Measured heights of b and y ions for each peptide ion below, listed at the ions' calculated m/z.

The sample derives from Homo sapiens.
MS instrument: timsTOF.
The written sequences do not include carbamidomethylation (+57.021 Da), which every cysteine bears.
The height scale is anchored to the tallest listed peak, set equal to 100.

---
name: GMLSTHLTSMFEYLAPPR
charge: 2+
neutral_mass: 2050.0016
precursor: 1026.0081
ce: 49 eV
ms2:
  369.224: 100  # y3
  440.262: 52  # y4
  553.346: 39  # y5
  627.292: 29  # b6
  740.376: 37  # b7
  841.424: 5  # b8
  845.452: 41  # y7
  992.520: 7  # y8
  1123.560: 5  # y9
  1210.593: 20  # y10
  1311.640: 32  # y11

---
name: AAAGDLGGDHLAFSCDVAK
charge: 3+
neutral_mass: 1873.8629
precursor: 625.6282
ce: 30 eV
ms2:
  688.817: 31  # y13²⁺
  745.359: 100  # y14²⁺
  802.872: 87  # y15²⁺
  831.383: 97  # y16²⁺
  866.902: 52  # y17²⁺
  897.413: 52  # y8
  902.420: 59  # y18²⁺

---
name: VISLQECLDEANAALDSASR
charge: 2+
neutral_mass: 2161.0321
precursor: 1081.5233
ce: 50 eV
ms2:
  420.220: 10  # y4
  535.247: 76  # y5
  648.331: 100  # y6
  670.377: 44  # b6
  719.368: 37  # y7
  790.405: 37  # y8
  904.448: 67  # y9
  975.485: 39  # y10
  1219.555: 22  # y12

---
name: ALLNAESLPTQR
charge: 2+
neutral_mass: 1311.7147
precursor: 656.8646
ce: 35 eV
ms2:
  404.225: 48  # y3
  412.255: 72  # b4
  501.278: 100  # y4
  614.362: 65  # y5
  699.367: 62  # b7
  701.394: 61  # y6
  812.451: 42  # b8
  830.437: 63  # y7
  901.474: 83  # y8
  1015.517: 15  # y9
  1128.601: 38  # y10

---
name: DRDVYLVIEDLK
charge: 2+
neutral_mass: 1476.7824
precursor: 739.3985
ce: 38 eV
ms2:
  260.197: 13  # y2
  375.224: 100  # y3
  387.162: 76  # b3
  486.231: 81  # b4
  504.266: 49  # y4
  617.350: 71  # y5
  649.294: 74  # b5
  716.419: 63  # y6
  762.378: 85  # b6
  829.503: 67  # y7
  861.446: 69  # b7
  974.531: 64  # b8
  992.566: 46  # y8
  1103.573: 22  # b9
  1218.600: 49  # b10

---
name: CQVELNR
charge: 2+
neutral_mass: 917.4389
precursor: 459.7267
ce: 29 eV
ms2:
  289.096: 57  # b2
  289.162: 35  # y2
  402.246: 42  # y3
  531.289: 81  # y4
  630.292: 30  # b5
  630.357: 100  # y5
  744.334: 31  # b6
  758.416: 54  # y6

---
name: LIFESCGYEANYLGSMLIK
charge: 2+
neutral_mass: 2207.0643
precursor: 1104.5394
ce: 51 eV
ms2:
  374.244: 12  # b3
  503.286: 76  # b4
  504.321: 100  # y4
  648.375: 88  # y6
  761.459: 36  # y7
  924.522: 80  # y8
  970.434: 65  # b8
  1038.565: 38  # y9
  1099.476: 50  # b9
  1458.730: 27  # y13

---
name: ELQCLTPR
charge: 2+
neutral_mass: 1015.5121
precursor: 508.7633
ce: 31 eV
ms2:
  243.134: 7  # b2
  272.172: 25  # y2
  373.219: 61  # y3
  486.303: 43  # y4
  531.223: 15  # b4
  646.334: 100  # y5
  774.393: 54  # y6
  887.477: 6  # y7

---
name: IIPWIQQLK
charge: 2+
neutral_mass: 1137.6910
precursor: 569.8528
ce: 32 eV
ms2:
  388.255: 32  # y3
  510.307: 28  # b4
  516.314: 31  # y4
  629.398: 81  # y5
  815.477: 100  # y6
  879.509: 5  # b7
  912.530: 48  # y7

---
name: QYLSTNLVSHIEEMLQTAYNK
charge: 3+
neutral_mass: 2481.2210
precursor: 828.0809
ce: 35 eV
ms2:
  495.256: 20  # y4
  596.304: 100  # y5
  724.362: 95  # y6
  823.398: 98  # b14²⁺
  995.999: 62  # y17²⁺
  1039.515: 41  # y18²⁺
  1096.057: 68  # y19²⁺

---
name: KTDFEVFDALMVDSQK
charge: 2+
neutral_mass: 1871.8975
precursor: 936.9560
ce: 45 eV
ms2:
  345.177: 43  # b3
  477.230: 100  # y4
  492.245: 67  # b4
  621.288: 76  # b5
  707.339: 74  # y6
  720.356: 100  # b6
  820.423: 71  # y7
  867.425: 48  # b7
  891.460: 72  # y8
  982.452: 55  # b8
  1006.487: 63  # y9
  1053.489: 44  # b9
  1153.556: 45  # y10
  1166.573: 79  # b10
  1381.667: 77  # y12

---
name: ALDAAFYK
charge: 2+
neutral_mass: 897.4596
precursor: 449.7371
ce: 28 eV
ms2:
  310.176: 62  # y2
  457.245: 74  # y3
  528.282: 100  # y4
  599.319: 26  # y5
  714.346: 99  # y6
  827.430: 59  # y7